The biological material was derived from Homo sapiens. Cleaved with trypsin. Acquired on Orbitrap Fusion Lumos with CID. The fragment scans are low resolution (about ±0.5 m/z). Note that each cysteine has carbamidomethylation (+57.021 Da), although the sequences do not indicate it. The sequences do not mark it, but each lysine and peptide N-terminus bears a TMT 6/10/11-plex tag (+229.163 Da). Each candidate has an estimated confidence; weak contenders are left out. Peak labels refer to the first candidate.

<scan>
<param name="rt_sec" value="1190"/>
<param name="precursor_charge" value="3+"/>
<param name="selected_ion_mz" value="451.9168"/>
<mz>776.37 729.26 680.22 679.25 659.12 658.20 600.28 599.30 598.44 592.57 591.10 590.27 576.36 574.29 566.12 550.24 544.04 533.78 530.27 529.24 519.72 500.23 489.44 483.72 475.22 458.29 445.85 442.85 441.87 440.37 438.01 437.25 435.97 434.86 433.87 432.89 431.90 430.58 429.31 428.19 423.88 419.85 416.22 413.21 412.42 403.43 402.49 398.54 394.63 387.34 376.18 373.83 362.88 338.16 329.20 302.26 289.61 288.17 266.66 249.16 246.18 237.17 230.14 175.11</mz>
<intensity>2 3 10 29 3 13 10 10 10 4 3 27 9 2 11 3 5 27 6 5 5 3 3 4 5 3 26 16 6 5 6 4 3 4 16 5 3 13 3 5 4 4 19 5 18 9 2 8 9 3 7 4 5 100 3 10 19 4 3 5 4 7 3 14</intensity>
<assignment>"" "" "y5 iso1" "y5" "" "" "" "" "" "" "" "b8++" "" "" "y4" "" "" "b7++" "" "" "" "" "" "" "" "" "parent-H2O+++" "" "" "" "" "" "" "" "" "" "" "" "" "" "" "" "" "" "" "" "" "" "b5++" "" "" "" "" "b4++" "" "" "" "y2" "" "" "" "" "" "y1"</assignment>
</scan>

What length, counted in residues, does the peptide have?
9 residues.

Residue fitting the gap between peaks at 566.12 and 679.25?
The step is 113.13; leucine or isoleucine (L/I) has residue mass 113.08 and matches it.

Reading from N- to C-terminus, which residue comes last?
Residue: arginine (R).

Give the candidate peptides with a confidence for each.
SRSDLDYIR
P(correct): 98%

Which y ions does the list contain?
y1, y2, y4 and y5.

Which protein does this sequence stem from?
A-kinase anchor protein 9 (AKAP9, Q99996), residues 3833 to 3841.